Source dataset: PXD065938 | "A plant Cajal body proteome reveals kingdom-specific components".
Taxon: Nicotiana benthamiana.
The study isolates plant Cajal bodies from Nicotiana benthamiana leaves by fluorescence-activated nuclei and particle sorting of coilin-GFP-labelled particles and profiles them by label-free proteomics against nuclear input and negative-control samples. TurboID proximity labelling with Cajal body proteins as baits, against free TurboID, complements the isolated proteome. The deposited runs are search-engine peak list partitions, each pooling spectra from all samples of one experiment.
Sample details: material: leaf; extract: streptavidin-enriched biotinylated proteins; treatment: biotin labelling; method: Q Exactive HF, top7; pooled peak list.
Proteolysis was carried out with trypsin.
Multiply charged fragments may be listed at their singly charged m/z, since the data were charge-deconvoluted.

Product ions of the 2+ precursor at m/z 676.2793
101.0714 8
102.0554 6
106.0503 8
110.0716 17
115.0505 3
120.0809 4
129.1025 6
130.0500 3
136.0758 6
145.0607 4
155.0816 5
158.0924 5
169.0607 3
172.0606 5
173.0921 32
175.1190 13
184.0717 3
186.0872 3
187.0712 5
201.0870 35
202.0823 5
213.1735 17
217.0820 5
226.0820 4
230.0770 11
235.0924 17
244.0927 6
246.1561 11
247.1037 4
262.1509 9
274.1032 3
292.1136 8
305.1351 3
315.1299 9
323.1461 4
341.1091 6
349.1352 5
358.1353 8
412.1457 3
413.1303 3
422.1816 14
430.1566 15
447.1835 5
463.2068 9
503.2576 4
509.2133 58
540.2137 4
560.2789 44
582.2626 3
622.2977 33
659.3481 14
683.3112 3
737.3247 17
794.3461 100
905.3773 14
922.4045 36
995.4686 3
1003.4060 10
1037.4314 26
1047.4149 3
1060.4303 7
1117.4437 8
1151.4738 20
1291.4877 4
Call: AENDQGDISC[Carbamidomethyl]SR
Estimated probability: 99%
Precursor error: -2.2 ppm
Bond coverage: 10 of 11
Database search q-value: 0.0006
Precursor neutral mass: 1350.544 Da
Peak assignments:
101.0714	imm(Q)
102.0554	imm(E)
158.0924	y1-NH3
173.0921	a2
175.1190	y1
186.0872	internal-QG
201.0870	b2
202.0823	internal-ND-CO
226.0820	internal-EN-H2O
230.0770	internal-ND
244.0927	internal-EN
262.1509	y2
315.1299	b3
358.1353	internal-NDQ
412.1457	b4-H2O
413.1303	b4-NH3
422.1816	y3
430.1566	b4
509.2133	y4
622.2977	y5
737.3247	y6
794.3461	y7
905.3773	y8-NH3
922.4045	y8
1037.4314	y9
1151.4738	y10